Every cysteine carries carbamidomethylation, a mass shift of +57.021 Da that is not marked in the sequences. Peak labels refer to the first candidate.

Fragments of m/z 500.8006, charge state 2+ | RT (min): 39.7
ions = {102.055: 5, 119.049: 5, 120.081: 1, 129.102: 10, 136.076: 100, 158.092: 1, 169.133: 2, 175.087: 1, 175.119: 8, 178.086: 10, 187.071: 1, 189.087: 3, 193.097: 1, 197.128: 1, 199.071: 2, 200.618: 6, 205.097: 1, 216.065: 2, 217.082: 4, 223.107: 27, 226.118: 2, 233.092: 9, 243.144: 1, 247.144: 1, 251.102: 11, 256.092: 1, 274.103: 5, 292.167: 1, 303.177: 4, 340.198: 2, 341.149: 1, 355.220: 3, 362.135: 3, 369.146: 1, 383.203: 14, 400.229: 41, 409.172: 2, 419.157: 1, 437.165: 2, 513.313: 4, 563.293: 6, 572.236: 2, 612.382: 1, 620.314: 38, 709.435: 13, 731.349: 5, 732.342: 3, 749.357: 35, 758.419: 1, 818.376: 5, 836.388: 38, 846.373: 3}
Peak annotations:
m/z 136.076: Imm-Y
m/z 709.435: y(7)
m/z 175.119: y(1)
m/z 513.313: y(5)
m/z 355.220: y(7)++
m/z 292.167: b(2)
m/z 612.382: y(6)
m/z 158.092: y(1)-NH3
Call: YKPVAVPAR
Confidence: 50%
Neutral mass: 999.587 Da

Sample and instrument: Digestion of the proteins employed trypsin. Precursor fragmentation: HCD.